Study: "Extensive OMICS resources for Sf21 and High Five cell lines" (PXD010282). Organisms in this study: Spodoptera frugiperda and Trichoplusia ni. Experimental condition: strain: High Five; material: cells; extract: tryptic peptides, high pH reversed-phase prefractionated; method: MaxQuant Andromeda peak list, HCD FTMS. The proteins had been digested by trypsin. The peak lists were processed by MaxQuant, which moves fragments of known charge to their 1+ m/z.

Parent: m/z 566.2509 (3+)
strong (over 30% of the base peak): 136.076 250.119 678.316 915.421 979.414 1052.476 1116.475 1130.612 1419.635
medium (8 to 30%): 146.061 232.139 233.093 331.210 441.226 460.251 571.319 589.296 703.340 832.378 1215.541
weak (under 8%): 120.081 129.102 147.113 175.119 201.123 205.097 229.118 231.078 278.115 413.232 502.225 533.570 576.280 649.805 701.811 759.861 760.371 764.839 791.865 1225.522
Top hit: NYGFVHM(+15.99)ENEEVGR (prob. 0.99)
Modified residues: oxidation on M7 | Elemental formula: C72H105N21O25S | Monoisotopic mass: 1695.7311 Da | Precursor mass error: -0.1 ppm | Matched intensity: 73% | Taxon: Trichoplusia ni | Neutral mass: 1695.731 Da | Order not shown by the fragments: G3-F4
Peak labels: 120.081 [Imm-F]; 136.076 [Imm-Y]; 175.119 [y1]; 201.123 [int(EV-CO)]; 205.097 [int(GF)]; 229.118 [int(EV)]; 232.139 [y2]; 250.119 [a2]; 278.115 [b2]; 331.210 [y3]; 441.226 [int(GFVH)]; 460.251 [y4]; 589.296 [y5]; 701.811 [y12-NH3^2+]; 703.340 [y6]; 791.865 [y13^2+]; 832.378 [y7]; 915.421 [y8-CH4SO]; 979.414 [y8]; 1052.476 [y9-CH4SO]; 1116.475 [y9]; 1215.541 [y10]; 1419.635 [y12]